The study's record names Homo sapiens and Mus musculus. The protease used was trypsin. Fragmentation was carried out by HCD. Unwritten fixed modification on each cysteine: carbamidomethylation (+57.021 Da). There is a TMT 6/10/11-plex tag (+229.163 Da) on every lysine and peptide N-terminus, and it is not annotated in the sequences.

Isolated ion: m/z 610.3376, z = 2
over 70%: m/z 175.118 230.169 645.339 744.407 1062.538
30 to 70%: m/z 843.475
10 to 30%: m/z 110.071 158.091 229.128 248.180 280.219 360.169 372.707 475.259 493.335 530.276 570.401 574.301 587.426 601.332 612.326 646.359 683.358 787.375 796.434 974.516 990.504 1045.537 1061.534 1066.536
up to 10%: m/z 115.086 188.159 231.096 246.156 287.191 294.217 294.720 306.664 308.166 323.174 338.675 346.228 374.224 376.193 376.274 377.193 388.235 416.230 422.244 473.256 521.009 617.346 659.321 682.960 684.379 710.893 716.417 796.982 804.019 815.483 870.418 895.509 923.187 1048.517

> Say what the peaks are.
- 175.118: y1+
- 246.156: y2+
- 377.193: y3+
- 287.191: b1+
- 374.224: b2+
- 574.301: b4+
- 645.339: b5+
- 744.407: b6+
- 843.475: b7+
- 974.516: b8+
- 158.091: y1-NH3+
- 229.128: y2-NH3+
- 360.169: y3-NH3+
- 346.228: a2+
- 617.346: a5+
- 716.417: a6+
- 815.483: a7+
- 601.332: precursor-H2O++
- 230.169: intact tag

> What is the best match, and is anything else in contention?
GSAEAVVMAR
Match confidence: 0.99
Further peaks fit a co-eluting peptide: DANEQM[Oxidation]VLAHVSNR/3 at m/z 610.31, with y3+ 376.193, b2+ 416.230, y4+ 475.259, b3+ 530.276, b4+ 659.321, y6+ 683.358, b5+ 787.375, y7+ 796.434, y8+ 895.509